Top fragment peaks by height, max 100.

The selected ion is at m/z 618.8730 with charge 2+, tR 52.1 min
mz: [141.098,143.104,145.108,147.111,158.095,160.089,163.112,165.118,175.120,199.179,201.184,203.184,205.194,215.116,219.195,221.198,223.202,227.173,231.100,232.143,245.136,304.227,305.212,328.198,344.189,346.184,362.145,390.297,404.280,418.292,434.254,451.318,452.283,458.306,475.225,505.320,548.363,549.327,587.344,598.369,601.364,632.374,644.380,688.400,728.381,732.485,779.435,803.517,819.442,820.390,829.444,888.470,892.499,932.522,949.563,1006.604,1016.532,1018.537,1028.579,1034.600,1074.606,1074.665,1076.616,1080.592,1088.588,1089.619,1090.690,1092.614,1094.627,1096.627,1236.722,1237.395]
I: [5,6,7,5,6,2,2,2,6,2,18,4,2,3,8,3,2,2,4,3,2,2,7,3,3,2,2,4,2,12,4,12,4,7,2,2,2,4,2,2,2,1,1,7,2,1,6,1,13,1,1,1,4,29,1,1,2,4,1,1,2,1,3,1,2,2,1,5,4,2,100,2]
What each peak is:
m/z 175.120: y1 +R
m/z 232.143: y2 +G
m/z 458.306: y4 +IL
m/z 587.344: y5 +E
m/z 688.400: y6 +T
m/z 819.442: y7 +M
m/z 418.292: b1 +[iTRAQ8plex]-L
m/z 549.327: b2 +M
m/z 779.435: b4 +TE
m/z 892.499: b5 +I
m/z 158.095: y1-NH3
m/z 215.116: y2-NH3
m/z 328.198: y3-NH3
m/z 632.374: b3-H2O
m/z 390.297: a1
m/z 1236.722: precursor
m/z 305.212: intact tag
Potential peptides:
  [iTRAQ8plex]-LMTEILGR	fairly confident
Molecular formula: C47[13C]7H97N14[15N]O15S
Share of listed intensity explained: 50%
Bond coverage: 7 of 7
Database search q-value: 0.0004
Protein match: Cleavage and polyadenylation specificity factor subunit 5 (NUDT21, O43809)
Residues: 124-131
Taxon: Homo sapiens
Neutral mass: 1235.731 Da
Residues the ladder does not order: none

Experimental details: The sample derives from Homo sapiens. Conditions of this sample: strain: Calu-3; material: cells. Proteolytic enzyme: trypsin. Spectra were acquired on TripleTOF 5600.